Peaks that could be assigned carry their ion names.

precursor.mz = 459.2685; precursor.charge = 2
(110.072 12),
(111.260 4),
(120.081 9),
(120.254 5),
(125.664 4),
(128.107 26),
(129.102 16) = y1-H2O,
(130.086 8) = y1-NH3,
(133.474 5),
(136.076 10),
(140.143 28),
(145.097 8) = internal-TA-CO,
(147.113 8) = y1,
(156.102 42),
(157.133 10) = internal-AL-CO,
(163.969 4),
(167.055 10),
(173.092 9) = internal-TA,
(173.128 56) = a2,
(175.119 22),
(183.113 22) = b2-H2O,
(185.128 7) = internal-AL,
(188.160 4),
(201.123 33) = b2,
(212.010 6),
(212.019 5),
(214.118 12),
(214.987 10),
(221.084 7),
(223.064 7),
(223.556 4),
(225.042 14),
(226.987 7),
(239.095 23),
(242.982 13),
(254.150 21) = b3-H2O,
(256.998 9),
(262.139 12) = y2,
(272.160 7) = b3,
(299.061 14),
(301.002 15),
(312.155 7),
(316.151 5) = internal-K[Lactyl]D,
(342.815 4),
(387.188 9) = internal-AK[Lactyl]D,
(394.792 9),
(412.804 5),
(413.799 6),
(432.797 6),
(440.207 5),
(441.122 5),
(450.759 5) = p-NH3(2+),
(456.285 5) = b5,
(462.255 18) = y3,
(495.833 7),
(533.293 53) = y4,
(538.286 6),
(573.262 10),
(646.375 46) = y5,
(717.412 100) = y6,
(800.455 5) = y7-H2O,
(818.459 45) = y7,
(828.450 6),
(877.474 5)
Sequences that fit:
#1 VTALAK[Lactyl]DK: 0.90
Mods: lactylation on K6
Calculated mass: 916.5229 Da
Error: -0.5 ppm
Share of listed intensity explained: 55%
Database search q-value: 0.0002
Order not shown by the fragments: none

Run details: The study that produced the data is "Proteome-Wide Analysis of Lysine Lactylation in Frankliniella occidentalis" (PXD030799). Biological source: Frankliniella sp. BIOUG14947-G11. Sample details: material: whole insect; extract: anti-lactyllysine immunoaffinity enrichment. Digestion of the proteins employed trypsin. Tandem mass spectra were obtained on Q Exactive HF by means of HCD fragmentation.